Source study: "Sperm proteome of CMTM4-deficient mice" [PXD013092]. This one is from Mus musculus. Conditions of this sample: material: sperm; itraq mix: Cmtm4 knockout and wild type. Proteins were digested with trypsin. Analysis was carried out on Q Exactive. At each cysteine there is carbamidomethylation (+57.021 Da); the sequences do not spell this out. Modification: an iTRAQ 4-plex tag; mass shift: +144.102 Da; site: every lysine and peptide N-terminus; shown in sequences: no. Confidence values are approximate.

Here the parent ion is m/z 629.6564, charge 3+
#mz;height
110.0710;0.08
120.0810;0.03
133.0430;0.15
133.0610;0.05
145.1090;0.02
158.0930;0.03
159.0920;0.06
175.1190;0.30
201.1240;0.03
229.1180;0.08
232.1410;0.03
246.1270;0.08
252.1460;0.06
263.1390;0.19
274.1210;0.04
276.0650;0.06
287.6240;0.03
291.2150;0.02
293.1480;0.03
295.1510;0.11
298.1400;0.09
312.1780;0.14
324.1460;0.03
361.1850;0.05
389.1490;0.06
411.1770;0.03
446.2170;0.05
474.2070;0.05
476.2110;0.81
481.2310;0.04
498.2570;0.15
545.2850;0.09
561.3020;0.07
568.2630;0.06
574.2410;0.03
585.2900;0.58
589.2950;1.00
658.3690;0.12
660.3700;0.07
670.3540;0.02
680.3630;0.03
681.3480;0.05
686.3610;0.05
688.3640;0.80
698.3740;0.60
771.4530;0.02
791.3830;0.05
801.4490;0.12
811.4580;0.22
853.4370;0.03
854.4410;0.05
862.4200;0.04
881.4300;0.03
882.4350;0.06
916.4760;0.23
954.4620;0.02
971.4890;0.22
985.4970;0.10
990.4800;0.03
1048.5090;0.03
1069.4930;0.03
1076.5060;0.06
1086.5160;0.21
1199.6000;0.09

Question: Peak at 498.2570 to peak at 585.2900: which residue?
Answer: Observed difference: 87.0330. Matching residue: serine (S). Residue mass: 87.0320.

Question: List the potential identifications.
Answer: SEDLVLDCLLSWHR, 99%

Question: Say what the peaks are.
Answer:
m/z 589.2950: b4
m/z 476.2110: b3
m/z 688.3640: b5
m/z 698.3740: y5
m/z 585.2900: y4
m/z 175.1190: y1
m/z 916.4760: b7
m/z 971.4890: y7
m/z 811.4580: y6
m/z 1086.5160: y8
m/z 498.2570: y3
m/z 133.0430: immonium C(cam)
m/z 312.1780: y2
m/z 801.4490: b6
m/z 295.1510: y2-NH3
m/z 1199.6000: y9
m/z 246.1270: int CL-CO
m/z 229.1180: int DL
m/z 110.0710: immonium H
m/z 561.3020: a4
m/z 660.3700: a5
m/z 159.0920: immonium W
m/z 389.1490: int LDC
m/z 568.2630: y4-NH3
m/z 276.0650: int DC
m/z 1076.5060: b8
m/z 361.1850: b2
m/z 681.3480: y5-NH3
m/z 481.2310: y3-NH3
m/z 274.1210: int CL
m/z 411.1770: int SWH
m/z 158.0930: y1-NH3
m/z 324.1460: int WH
m/z 232.1410: b1
m/z 680.3630: y5-H2O
m/z 201.1240: int LS
m/z 293.1480: y4(2+)
m/z 1069.4930: y8-NH3
m/z 1048.5090: a8
m/z 954.4620: y7-NH3
m/z 145.1090: whole tag
m/z 670.3540: b5-H2O

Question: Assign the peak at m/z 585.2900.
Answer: You are looking at y4 at m/z 585.2900, which corresponds to the last 4 residues (SWHR), charge 1+.

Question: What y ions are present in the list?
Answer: y1, y2, y3, y4, y5, y6, y7, y8 and y9.

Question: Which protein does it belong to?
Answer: Izumo sperm-egg fusion protein 1 (Izumo1, Q9D9J7), residues 175 to 188.

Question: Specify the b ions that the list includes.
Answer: b1, b2, b3, b4, b5, b6, b7 and b8.